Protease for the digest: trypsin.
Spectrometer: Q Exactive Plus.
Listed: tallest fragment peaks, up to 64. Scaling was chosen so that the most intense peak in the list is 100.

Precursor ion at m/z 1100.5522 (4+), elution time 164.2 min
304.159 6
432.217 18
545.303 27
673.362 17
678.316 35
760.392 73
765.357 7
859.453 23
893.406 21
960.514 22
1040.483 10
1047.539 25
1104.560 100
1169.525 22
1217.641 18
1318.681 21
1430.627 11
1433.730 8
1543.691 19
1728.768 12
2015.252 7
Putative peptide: SGRDYVSQFESSSLGQQLNLNLLENWDTLGSTVSQLQER (0.90)
Precursor error: +9.8 ppm
Explained intensity: 99%
Bond coverage: 20 of 38
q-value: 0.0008
Precursor neutral mass: 4398.180 Da
Specificity: one end was not made by the enzyme
Order not shown by the fragments: S1-V6, G15-Q16, Q17-W26, E38-R39
Fragment ions: y10 (1104.56), y6 (760.39), b6 (678.32), y4 (545.30), y9 (1047.54), y7 (859.45), y8 (960.51), b10 (1169.53), b8 (893.41), y12 (1318.68), b14 (1543.69), y11 (1217.64), y3 (432.22), y5 (673.36), b16 (1728.77), b13 (1430.63), b9 (1040.48), y13 (1433.73), b7 (765.36), y2 (304.16)